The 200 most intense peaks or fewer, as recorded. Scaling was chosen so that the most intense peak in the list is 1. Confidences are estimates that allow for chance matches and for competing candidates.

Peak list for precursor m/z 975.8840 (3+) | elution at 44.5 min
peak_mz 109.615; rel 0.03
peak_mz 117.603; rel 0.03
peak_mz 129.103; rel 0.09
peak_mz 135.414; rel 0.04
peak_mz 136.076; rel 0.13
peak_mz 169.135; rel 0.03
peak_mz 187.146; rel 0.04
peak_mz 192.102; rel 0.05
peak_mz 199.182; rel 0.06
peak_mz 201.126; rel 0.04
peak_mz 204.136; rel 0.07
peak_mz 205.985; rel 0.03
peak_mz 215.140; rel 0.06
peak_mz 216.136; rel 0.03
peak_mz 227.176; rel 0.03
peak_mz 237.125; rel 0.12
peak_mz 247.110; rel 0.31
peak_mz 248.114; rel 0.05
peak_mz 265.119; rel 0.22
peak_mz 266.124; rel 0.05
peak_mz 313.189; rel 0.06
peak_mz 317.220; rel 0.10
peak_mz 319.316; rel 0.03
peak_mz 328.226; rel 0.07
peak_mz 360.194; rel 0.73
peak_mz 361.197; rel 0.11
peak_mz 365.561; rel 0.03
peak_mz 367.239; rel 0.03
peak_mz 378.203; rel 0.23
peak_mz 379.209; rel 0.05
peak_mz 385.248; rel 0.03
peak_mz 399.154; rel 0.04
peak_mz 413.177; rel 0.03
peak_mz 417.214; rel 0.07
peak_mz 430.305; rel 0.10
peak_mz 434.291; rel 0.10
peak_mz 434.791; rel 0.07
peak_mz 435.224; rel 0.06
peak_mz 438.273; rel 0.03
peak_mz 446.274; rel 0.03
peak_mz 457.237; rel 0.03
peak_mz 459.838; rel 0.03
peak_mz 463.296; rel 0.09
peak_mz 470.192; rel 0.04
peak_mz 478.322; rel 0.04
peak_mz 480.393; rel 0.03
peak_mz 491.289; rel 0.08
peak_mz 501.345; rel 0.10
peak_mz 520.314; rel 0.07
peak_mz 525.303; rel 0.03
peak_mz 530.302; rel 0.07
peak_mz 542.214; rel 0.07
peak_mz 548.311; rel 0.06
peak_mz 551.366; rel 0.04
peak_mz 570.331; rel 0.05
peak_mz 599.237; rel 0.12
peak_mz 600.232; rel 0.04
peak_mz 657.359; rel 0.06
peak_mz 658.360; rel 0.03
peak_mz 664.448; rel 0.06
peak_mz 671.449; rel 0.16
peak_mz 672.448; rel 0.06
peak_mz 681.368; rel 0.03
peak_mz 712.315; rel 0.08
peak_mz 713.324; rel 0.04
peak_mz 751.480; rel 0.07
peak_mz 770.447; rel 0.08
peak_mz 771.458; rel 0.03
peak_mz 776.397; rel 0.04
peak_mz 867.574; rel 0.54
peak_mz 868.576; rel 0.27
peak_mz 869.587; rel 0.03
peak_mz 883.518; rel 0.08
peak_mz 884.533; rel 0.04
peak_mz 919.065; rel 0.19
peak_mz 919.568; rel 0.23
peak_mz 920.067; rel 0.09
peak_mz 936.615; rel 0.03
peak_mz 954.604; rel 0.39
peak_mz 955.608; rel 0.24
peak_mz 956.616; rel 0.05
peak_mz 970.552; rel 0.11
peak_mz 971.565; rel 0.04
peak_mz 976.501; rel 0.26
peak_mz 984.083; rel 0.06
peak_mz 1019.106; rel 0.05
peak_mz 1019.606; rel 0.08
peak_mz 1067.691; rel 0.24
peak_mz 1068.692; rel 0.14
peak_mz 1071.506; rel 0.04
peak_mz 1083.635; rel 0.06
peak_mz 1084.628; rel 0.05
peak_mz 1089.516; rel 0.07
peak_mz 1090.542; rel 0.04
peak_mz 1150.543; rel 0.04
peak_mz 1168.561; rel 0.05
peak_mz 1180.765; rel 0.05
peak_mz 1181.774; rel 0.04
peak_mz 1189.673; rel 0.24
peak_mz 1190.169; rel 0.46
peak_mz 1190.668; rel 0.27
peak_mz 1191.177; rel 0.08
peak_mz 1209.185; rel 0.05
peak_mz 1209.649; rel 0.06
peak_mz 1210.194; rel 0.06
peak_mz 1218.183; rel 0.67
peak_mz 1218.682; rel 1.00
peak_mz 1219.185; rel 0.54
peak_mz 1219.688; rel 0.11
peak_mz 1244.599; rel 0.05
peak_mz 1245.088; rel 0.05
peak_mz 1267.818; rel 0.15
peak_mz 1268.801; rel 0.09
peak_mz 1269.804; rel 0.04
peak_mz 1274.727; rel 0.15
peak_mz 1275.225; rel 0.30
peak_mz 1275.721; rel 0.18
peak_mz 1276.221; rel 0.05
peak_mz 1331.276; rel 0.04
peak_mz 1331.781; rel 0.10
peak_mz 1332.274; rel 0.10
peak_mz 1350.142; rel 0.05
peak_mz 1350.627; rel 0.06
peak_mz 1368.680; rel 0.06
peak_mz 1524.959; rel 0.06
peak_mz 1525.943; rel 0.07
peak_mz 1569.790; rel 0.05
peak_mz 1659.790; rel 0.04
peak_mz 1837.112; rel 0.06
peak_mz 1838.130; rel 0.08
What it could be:
- YTLLGPDEAEPSKGSISLLSPVGLALLGK - near certain, 99%
PTMs: none
Formula: C133H221N31O42
Monoisotopic mass: 2924.6110 Da
Precursor mass error: +6.5 ppm
Matched intensity: 80%
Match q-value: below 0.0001
Precursor neutral mass: 2924.630 Da
Order not shown by the fragments: Y1-T2, P6-D7, A9-E10, P11-K13, G14-I16, P21-V22, G23-L24, G28-K29
Peak assignments: {"204.136": "y2", "317.220": "y3", "430.305": "y4", "501.345": "y5", "671.449": "y7", "867.574": "y9", "434.291": "y9++", "954.604": "y10", "1067.691": "y11", "1180.765": "y12", "1267.818": "y13", "1524.959": "y16", "1837.112": "y19", "919.065": "y19++", "1019.106": "y21++", "1083.635": "y22++", "1189.673": "y24++", "1218.183": "y25++", "1274.727": "y26++", "1331.276": "y27++", "265.119": "b2", "378.203": "b3", "491.289": "b4", "548.311": "b5", "1089.516": "b10", "129.103": "y1-H2O", "1209.185": "y25-H2O++", "247.110": "b2-H2O", "360.194": "b3-H2O", "530.302": "b5-H2O", "1071.506": "b10-H2O", "1168.561": "b11-H2O", "237.125": "a2", "463.296": "a4", "520.314": "a5", "187.146": "int. TL-CO", "199.182": "int. LL-CO", "201.126": "int. SI", "215.140": "int. TL", "216.136": "int. SK", "227.176": "int. LL", "313.189": "int. PSK", "328.226": "int. TLL", "367.239": "int. PVGL", "385.248": "int. TLLG", "399.154": "int. GPDE", "438.273": "int. PVGLA", "542.214": "int. PDEAE", "570.331": "int. PSKGSI", "136.076": "imm. Y", "248.114": "b2-H2O iso1", "266.124": "b2 iso1", "361.197": "b3-H2O iso1", "379.209": "b3 iso1", "434.791": "y9++ iso1", "672.448": "y7 iso1", "868.576": "y9 iso1", "869.587": "y9 iso2", "919.568": "y19++ iso1", "920.067": "y19++ iso2", "955.608": "y10 iso1", "956.616": "y10 iso2", "1019.606": "y21++ iso1", "1068.692": "y11 iso1", "1181.774": "y12 iso1", "1190.169": "y24++ iso1", "1190.668": "y24++ iso2", "1191.177": "y24++ iso3", "1218.682": "y25++ iso1", "1219.185": "y25++ iso2", "1219.688": "y25++ iso3", "1275.225": "y26++ iso1", "1275.721": "y26++ iso2", "1276.221": "y26++ iso3", "1331.781": "y27++ iso1", "1332.274": "y27++ iso2", "1838.130": "y19 iso1"}

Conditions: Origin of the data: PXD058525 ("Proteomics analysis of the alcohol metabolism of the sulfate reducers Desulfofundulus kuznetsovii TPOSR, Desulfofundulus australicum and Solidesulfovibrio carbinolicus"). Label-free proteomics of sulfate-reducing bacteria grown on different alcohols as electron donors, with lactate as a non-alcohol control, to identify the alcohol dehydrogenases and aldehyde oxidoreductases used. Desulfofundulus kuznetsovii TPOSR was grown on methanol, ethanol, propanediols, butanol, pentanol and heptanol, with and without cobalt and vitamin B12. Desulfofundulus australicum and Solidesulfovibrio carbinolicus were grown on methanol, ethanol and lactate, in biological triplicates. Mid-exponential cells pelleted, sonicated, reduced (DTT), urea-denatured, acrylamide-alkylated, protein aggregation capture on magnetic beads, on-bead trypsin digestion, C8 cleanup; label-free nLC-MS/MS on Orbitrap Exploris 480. The sample: material: cells; genotype: wild type; treatment: electron donor: ethanol; dose: 20 mM; medium: sulfate basal medium with cobalt and vitamin B12; time: mid-exponential phase. Digestion of the proteins employed trypsin. MS/MS on Orbitrap Exploris 480, fragmentation by HCD.